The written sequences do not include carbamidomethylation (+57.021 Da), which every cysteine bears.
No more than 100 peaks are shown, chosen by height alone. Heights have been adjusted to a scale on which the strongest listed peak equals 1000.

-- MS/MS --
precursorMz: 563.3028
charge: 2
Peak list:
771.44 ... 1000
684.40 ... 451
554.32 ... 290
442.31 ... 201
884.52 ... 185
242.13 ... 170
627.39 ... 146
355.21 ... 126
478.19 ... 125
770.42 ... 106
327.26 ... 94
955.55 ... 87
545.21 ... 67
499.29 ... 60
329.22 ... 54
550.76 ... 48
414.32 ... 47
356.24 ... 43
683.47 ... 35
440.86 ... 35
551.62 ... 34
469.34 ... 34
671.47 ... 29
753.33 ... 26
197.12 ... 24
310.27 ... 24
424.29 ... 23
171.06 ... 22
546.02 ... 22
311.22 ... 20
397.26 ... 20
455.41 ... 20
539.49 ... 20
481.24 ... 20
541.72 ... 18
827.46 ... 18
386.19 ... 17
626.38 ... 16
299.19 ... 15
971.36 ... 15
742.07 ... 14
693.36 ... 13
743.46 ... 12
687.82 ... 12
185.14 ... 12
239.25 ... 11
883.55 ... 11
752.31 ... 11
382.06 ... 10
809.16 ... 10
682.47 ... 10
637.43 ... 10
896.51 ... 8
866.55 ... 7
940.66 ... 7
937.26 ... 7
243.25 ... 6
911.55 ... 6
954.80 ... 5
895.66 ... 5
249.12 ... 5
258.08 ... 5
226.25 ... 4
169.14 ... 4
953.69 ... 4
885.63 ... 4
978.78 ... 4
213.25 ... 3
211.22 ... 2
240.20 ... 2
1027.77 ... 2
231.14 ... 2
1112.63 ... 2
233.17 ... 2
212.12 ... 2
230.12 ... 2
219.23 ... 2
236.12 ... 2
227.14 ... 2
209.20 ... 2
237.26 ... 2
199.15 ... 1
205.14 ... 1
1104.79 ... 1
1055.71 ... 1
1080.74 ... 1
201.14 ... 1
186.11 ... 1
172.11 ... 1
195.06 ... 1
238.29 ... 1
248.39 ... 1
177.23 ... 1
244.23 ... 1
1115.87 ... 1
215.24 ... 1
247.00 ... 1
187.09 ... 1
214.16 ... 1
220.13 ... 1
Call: GLAISGGDVGGSK[Label:13C(6)15N(2)] (confidence 0.99)
Elemental formula: C40[13C]6H80N12[15N]2O18 | Calculated monoisotopic mass: 1124.5917 Da | Error: -0.6 ppm | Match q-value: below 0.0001 | Protein match: Aerobic glycerol-3-phosphate dehydrogenase (glpD, Q99UH2) | Protein positions: 409-421 | Measured neutral mass: 1124.591 Da | Residues the ladder does not order: G1-L2, A3-I4, G7-D8, G10-K13
Annotation: 171.06 (b2) | 242.13 (y2 or b3) | 327.26 (a4) | 355.21 (b4) | 356.24 (y4) | 414.32 (a5) | 424.29 (b5-H2O) | 442.31 (b5) | 455.41 (y5) | 469.34 (y11-H2O++) | 478.19 (y11++) | 499.29 (b6) | 554.32 (parent-H2O++) | 627.39 (y7) | 671.47 (b8) | 684.40 (y8) | 770.42 (b9) | 771.44 (y9) | 884.52 (y10 or b11) | 955.55 (y11)

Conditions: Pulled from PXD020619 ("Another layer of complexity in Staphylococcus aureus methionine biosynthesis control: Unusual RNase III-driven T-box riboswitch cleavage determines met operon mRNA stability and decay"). Taxonomy: Staphylococcus aureus subsp. aureus str. Newman. The sample: strain: Newman; material: cells; medium: chemically defined medium without methionine; treatment: methionine addition after methionine deprivation; dose: 10 mM methionine. Cleavage enzyme: trypsin. MS2 resolution: low (0.5 m/z tolerance).